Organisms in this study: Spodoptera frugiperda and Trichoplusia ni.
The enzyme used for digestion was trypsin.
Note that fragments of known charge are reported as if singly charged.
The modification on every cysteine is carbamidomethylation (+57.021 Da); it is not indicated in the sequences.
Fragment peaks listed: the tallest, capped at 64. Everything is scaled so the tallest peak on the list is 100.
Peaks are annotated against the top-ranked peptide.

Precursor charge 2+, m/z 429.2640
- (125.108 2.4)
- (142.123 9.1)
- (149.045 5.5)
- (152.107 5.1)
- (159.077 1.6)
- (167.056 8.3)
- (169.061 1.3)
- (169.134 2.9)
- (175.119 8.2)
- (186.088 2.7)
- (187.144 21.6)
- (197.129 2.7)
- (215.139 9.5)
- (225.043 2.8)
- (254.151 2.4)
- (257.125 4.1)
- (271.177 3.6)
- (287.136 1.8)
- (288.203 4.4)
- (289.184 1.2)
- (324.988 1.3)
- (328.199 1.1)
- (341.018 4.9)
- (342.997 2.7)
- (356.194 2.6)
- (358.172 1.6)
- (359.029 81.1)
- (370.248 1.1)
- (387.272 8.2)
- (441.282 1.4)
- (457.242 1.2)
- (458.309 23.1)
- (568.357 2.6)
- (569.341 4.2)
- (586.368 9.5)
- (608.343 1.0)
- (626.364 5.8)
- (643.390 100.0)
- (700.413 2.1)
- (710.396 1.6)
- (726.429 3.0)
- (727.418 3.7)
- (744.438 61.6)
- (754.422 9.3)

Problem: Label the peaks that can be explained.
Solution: y1 +R 175.119; y2 +I 288.203; y3 +V 387.272; y4 +A 458.309; y5 +Q 586.368; y6 +G 643.390; y7 +T 744.438; b2 +LT 215.139; y2-NH3 271.177; y3-NH3 370.248; y4-NH3 441.282; y5-NH3 569.341; y6-NH3 626.364; y7-H2O 726.429; y7-NH3 727.418; b2-H2O 197.129; b3-H2O 254.151; a2 187.144; int. TG 159.077; int. GQ 186.088; int. GQA 257.125; int. TGQ 287.136; int. GQAV 356.194; int. TGQA 358.172

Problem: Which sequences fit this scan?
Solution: LTGQAVIR 0.99

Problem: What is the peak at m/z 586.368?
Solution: The peak at m/z 586.368 is assigned to y5, which represents the last 5 residues (QAVIR), charge 1+.